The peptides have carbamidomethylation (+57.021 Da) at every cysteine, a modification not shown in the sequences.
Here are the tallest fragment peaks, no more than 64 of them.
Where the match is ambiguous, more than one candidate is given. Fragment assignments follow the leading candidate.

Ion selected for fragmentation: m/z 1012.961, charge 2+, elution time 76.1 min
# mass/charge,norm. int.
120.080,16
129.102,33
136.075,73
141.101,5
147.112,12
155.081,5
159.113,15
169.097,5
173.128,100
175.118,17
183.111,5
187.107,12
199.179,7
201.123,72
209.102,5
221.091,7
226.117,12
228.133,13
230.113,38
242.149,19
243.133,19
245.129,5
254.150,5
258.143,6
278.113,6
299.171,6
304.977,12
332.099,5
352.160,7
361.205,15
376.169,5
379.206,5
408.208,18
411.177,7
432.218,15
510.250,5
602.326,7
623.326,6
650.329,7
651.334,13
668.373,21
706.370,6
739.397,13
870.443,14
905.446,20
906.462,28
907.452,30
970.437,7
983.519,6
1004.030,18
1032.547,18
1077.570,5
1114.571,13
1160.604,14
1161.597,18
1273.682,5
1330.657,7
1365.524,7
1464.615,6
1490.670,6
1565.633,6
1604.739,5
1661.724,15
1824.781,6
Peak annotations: 136.075: imm(Y), 173.128: a2, 183.111: b2-H2O, 201.123: b2, 209.102: internal AH, 221.091: internal YG, 230.113: internal TQ, 242.149: y2-H2O, 243.133: y2-NH3, 245.129: internal ML, 278.113: internal YGG, 332.099: internal GGGC, 361.205: y3, 376.169: internal MLM, 379.206: internal AHAV, 411.177: internal MAHA, 651.334: y6-NH3, 668.373: y6, 739.397: y7, 870.443: y8, 983.519: y9, 1114.571: y10, 1330.657: y12, 1490.670: y13, 1565.633: b15, 1604.739: y15, 1661.724: y16, 1824.781: y17
Ranked matches:
* TVYGGGCSEMLMAHAVTQL (prob. 0.99)
PTMs: only the fixed ones | Molecular formula: C85H137N23O28S3 | Theoretical neutral mass: 2023.9166 Da | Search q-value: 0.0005 | From protein: T-complex protein 1 subunit beta (Cct2, P80314) | Protein positions: 406-424 | Organism: Mus musculus | Measured neutral mass: 2023.907 Da | Termini: one end was not made by the enzyme | Stretches of unproven order: T1-V2, S8-E9, H14-A15, T17-L19

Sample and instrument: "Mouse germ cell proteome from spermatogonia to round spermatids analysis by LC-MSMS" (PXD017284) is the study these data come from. The sample derives from Mus musculus. Sample details: material: male germ cells; fraction: fraction 5. The proteins had been digested by trypsin. These are HCD spectra acquired on Q Exactive HF.